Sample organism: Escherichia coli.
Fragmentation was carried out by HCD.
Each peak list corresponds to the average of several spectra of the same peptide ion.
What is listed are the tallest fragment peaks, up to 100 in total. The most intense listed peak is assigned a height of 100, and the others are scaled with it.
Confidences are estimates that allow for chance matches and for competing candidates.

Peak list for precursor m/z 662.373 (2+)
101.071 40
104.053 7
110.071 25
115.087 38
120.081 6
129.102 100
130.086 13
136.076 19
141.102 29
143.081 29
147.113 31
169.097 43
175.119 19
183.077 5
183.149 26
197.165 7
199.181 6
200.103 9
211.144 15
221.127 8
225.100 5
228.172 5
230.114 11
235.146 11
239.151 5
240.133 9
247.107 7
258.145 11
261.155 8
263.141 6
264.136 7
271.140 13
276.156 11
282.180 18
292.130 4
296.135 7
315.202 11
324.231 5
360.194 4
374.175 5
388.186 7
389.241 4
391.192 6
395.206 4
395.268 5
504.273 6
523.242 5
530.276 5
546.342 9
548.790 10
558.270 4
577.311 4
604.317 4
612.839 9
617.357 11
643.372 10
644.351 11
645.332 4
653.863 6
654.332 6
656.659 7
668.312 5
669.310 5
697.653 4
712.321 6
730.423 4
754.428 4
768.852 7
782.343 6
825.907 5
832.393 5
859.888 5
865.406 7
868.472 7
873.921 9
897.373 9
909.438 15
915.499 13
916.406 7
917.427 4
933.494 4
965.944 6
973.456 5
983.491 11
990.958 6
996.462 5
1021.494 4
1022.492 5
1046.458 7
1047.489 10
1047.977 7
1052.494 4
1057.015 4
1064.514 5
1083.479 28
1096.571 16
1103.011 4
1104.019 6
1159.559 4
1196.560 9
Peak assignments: 175.119 = y1 +R, 391.192 = y3 +SE, 504.273 = y4 +I, 617.357 = y5 +L, 754.428 = y6 +H, 868.472 = y7 +N, 983.491 = y8 +D, 1096.571 = y9 +L, 548.790 = y9^2, 612.839 = y10^2 +K, 228.172 = b2 +VK, 374.175 = y3-17, 604.317 = y10-17^2, 211.144 = b2-17, 324.231 = b3-17, 653.863 = p-17^2, 110.071 = H immonium
What it could be:
1. VKLDNHLISER - 0.99
Modifications: none | Calculated monoisotopic mass: 1322.7306 Da | Share of listed intensity explained: 16% | Protein's organism: Escherichia coli | Residues the ladder does not order: S9-E10